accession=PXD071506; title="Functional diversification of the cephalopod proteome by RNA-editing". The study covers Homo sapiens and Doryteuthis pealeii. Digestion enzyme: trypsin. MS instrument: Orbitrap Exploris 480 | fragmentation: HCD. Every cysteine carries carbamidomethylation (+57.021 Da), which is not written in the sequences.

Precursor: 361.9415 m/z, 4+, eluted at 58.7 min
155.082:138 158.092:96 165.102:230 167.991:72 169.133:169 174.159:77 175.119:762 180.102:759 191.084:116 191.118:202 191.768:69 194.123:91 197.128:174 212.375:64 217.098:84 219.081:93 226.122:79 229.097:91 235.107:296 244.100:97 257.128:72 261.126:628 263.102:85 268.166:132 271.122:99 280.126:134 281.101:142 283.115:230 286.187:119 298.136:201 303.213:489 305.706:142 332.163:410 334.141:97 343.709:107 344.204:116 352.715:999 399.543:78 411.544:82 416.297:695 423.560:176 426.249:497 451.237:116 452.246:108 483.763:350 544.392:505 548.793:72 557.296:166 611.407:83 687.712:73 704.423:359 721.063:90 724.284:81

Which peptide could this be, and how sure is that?
#1 LM(+15.99)AFDFCKIKR - 99%

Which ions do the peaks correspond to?
y1-NH3	158.092
y1	175.119
internal-M(+15.99)A-CO	191.084
b2-CH4SO	197.128
internal-M(+15.99)A	219.081
internal-FD-CO	235.107
b2	261.126
internal-FD	263.102
b3-CH4SO	268.166
y2-NH3	286.187
y2	303.213
b3	332.163
internal-AFD	334.141
y5-NH3++	344.204
y5++	352.715
y3	416.297
y6++	426.249
y7++	483.763
y4	544.392
y8++	557.296
y5	704.423

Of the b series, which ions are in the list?
b2 and b3.

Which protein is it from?
Clathrin assembly protein AP180 (AP180, Q9U6M6, Doryteuthis pealeii), residues 160 to 170.

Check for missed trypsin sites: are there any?
Yes: after K8 and K10 (2 in all).

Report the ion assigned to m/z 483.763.
m/z 483.763 is due to y7++, that is, the last 7 residues (DFCKIKR), charge 2+.